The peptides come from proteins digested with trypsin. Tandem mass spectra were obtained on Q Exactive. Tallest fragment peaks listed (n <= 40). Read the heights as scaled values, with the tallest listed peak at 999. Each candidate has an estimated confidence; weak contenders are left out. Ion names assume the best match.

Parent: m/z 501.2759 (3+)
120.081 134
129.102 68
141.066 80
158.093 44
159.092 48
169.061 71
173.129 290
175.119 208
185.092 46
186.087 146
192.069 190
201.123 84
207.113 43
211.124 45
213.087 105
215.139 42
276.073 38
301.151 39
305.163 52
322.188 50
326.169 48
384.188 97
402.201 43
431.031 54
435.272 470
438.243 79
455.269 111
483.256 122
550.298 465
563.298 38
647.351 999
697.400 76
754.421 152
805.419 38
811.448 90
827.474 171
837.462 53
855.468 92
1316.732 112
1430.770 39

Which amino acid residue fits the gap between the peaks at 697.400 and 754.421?
The distance between the peaks is 57.021, which fits the residue mass of glycine (G), 57.021.

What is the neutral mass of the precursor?
Computed: 1500.806 Da. Method: (m/z − 1.00728) × 3.

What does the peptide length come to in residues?
13 residues long.

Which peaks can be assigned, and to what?
m/z 175.119: y1+
m/z 322.188: y2+
m/z 435.272: y3+
m/z 550.298: y4+
m/z 647.351: y5+
m/z 805.419: y7+
m/z 1316.732: y11+
m/z 1430.770: y12+
m/z 186.087: b2+
m/z 455.269: b4+
m/z 697.400: b6+
m/z 754.421: b7+
m/z 855.468: b8+
m/z 305.163: y2-NH3+
m/z 169.061: b2-NH3+
m/z 438.243: b4-NH3+
m/z 837.462: b8-H2O+
m/z 158.093: a2+
m/z 827.474: a8+
m/z 185.092: PD-CO internal
m/z 213.087: PD internal
m/z 326.169: PDL internal
m/z 120.081: immonium F

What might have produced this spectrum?
1) ANIRIEGTPDLFR: 99%

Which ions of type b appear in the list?
b2, b4, b6, b7 and b8.

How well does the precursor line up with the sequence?
theoretical_mz=501.2756; error=+0.7 ppm.